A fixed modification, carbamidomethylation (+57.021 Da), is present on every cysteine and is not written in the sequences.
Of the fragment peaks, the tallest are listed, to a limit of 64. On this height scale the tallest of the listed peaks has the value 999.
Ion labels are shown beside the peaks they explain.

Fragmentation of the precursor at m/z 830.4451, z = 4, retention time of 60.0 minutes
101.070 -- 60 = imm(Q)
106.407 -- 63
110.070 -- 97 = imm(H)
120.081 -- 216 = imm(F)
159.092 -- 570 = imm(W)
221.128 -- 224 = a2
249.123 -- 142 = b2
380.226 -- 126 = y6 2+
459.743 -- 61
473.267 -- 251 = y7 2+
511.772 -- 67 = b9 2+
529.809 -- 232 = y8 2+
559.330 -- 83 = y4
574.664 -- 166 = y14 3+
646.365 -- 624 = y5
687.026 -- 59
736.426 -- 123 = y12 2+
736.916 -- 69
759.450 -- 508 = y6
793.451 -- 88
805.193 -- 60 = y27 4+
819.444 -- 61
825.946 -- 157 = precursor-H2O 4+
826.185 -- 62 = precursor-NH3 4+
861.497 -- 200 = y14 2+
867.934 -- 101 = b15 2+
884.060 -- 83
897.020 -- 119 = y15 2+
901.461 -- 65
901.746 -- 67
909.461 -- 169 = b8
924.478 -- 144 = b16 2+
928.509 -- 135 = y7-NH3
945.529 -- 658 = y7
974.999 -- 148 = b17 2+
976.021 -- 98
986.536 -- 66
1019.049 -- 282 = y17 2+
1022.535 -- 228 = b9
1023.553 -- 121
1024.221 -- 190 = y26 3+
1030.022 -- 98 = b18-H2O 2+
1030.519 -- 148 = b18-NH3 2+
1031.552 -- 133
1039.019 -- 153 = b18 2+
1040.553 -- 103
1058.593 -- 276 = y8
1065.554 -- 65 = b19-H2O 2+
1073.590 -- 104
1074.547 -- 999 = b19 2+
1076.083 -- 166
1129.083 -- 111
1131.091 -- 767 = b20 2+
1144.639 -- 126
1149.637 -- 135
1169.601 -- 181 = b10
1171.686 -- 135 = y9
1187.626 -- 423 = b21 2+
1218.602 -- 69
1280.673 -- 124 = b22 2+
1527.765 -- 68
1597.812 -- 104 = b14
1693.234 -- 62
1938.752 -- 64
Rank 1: TFAQARAYIFIDEAHITQALIWLSQRQK
Conf.: confident
Modified residues: none
Precursor mass error: -4.8 ppm
Intensity explained: 83%
From protein: Alpha-2-macroglobulin (A2M, P01023)
Organism: Homo sapiens
Order taken from the database: A3-Y8, D12-E13, Q25-K28

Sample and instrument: The sample under study is from Homo sapiens. Cleavage enzyme: trypsin. MS/MS fragmentation: HCD.